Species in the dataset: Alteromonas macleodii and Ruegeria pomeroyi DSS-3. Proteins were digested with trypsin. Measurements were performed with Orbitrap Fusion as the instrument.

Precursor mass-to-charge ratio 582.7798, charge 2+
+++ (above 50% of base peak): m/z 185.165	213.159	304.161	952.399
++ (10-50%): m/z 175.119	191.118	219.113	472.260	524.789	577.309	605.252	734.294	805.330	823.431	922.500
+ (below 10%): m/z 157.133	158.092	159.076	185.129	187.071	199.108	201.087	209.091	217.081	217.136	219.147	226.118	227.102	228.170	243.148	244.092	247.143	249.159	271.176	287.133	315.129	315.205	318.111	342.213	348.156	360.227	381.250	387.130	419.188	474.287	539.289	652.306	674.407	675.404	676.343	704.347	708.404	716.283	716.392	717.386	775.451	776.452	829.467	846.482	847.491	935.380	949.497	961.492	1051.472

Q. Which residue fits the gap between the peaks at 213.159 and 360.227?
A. Between the peaks lies a gap of 147.068, matching phenylalanine (F), for which the residue mass is 147.068.

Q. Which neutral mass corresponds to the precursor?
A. By the relation M = (m/z − 1.00728) × 2, M is 1163.545 Da.

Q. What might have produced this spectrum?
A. LVFAEGEDER, 99%

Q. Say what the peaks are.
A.
- 185.17: a2
- 952.40: y8
- 304.16: y2
- 213.16: b2
- 175.12: y1
- 805.33: y7
- 734.29: y6
- 605.25: y5
- 191.12: int(FA-CO)
- 219.11: int(FA)
- 342.21: b3-H2O
- 158.09: y1-NH3
- 187.07: int(EG)
- 419.19: y3
- 360.23: b3
- 159.08: int(EG-CO)
- 1051.47: y9
- 201.09: int(AE)
- 716.28: y6-H2O
- 935.38: y8-NH3
- 219.15: int(VF-CO)
- 348.16: int(FAE)
- 247.14: int(VF)
- 287.13: y2-NH3

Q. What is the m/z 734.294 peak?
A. m/z: 734.294 | Ion: y6 | Description: the last 6 residues (EGEDER), charge 1+

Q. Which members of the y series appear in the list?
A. y1, y2, y3, y5, y6, y7, y8 and y9.

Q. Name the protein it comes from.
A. Malate dehydrogenase (SPO2932, Q5LPB6, Ruegeria pomeroyi), residues 446 to 455.

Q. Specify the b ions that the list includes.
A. b2 and b3.